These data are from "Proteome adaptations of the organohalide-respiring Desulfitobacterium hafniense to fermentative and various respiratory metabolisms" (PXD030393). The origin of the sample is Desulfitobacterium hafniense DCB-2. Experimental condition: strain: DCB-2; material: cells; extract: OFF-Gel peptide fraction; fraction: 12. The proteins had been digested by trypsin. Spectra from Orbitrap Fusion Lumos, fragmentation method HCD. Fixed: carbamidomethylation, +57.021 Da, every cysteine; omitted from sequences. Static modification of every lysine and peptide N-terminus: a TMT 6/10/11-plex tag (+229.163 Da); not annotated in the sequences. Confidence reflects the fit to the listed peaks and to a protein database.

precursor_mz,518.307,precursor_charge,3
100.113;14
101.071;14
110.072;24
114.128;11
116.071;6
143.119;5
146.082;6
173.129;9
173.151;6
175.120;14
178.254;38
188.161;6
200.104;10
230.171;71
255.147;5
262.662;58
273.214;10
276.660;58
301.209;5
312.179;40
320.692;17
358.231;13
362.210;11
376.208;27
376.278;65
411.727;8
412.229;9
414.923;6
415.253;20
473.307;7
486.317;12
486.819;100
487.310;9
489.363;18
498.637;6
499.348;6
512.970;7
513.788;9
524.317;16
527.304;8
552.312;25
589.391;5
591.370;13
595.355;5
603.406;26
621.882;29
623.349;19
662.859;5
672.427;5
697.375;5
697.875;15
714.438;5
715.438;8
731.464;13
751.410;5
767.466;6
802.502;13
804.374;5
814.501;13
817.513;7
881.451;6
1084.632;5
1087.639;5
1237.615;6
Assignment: QGHAQAQNLK (confidence 0.99)
Mods: only the fixed ones; Formula: C61[13C]8H115N19[15N]2O19; Explained intensity: 47%; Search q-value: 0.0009; Taxon: Desulfitobacterium hafniense; Observed mass: 1551.899 Da; Peptide ends: one end was not made by the enzyme
Fragment ions: 376.278 is y1; 489.363 is y2; 603.406 is y3; 731.464 is y4; 802.502 is y5; 358.231 is b1; 415.253 is b2; 552.312 is b3; 276.660 is b3 2+; 623.349 is b4; 312.179 is b4 2+; 751.410 is b5; 376.208 is b5 2+; 411.727 is b6 2+; 714.438 is y4-NH3; 524.317 is a3; 595.355 is a4; 101.071 is imm. Q; 110.072 is imm. H; 230.171 is cleaved tag